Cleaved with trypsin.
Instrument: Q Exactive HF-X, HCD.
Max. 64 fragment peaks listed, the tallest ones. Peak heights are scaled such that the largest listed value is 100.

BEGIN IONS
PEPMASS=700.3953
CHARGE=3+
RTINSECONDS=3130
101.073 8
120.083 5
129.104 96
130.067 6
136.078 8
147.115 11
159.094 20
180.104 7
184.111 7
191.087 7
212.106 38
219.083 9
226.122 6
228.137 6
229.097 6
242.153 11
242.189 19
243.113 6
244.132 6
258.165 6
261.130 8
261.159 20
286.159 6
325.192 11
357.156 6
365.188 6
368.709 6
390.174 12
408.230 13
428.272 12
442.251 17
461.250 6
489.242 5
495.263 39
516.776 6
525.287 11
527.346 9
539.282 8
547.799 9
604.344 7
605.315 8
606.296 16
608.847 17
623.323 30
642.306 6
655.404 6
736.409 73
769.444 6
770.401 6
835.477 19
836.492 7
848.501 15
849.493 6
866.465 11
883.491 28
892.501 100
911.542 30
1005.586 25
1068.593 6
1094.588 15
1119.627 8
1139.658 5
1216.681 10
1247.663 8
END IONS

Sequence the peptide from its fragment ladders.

Converting the precursor at m/z 700.3953 (3+) to neutral mass gives 2098.164 Da.

y ladder, starting at 19.018 for water plus a proton, read from the C-terminus:
y1 147.115: +128.097 = K
y2 261.159: +114.044 = N
y3 408.230: +147.071 = F
y4 495.263: +87.033 = S
y5 623.323: +128.060 = Q
y6 736.409: +113.086 = L/I
y7 835.477: +99.068 = V
y8 892.501: +57.024 = G
y9 1005.586: +113.085 = L/I
y10 1119.627: +114.041 = N
y11 1216.681: +97.054 = P
From the last y ion to the intact peptide (MH+): 882.49 = residues left unassigned

From a start of one proton (1.007), the b ions read from the N-terminal end:
b2 242.189: +241.182 = maybe K + L/I; order not shown
b3 428.272: +186.083 = W
b4 527.346: +99.074 = V
b5 655.404: +128.058 = Q
b6 769.444: +114.040 = N
b7 883.491: +114.047 = N
b9 1094.588: +211.097 = maybe N + P; order not shown

Putting the steps together: <241.182>WVQNNPNLGVLQSFNK. This is not a full sequence. L = Leu or Ile.

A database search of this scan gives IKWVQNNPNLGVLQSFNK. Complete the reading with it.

241.182: IK, 241.179 by calculation
The whole peptide comes to 2098.132 Da, against 2098.164 measured.

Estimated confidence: secure, 99%
Peak annotations: 147.115 (y1); 261.159 (y2); 408.230 (y3); 495.263 (y4); 623.323 (y5); 736.409 (y6); 368.709 (y6^2+); 835.477 (y7); 892.501 (y8); 1005.586 (y9); 1119.627 (y10); 1216.681 (y11); 608.847 (y11^2+); 242.189 (b2); 428.272 (b3); 527.346 (b4); 655.404 (b5); 769.444 (b6); 883.491 (b7); 442.251 (b7^2+); 1094.588 (b9); 547.799 (b9^2+); 604.344 (b10^2+); 129.104 (y1-H2O); 244.132 (y2-NH3); 605.315 (y5-H2O); 606.296 (y5-NH3); 866.465 (b7-NH3); 539.282 (b9-NH3^2+); 1247.663 (b11-NH3); 184.111 (internal NP-CO); 212.106 (internal NP); 228.137 (internal VQ); 229.097 (internal NN); 242.153 (internal LQ); 243.113 (internal QN); 258.165 (internal WV-CO); 286.159 (internal WV); 325.192 (internal PNL); 357.156 (internal QNN); 101.073 (immonium Q); 120.083 (immonium F); 159.094 (immonium W)
Probable co-eluting peptide: IM[+15.9949]EVPVGEALIGR [z=2] - 261.130 (b2); 390.174 (b3); 489.242 (b4); 911.542 (y9); 1139.658 (y11)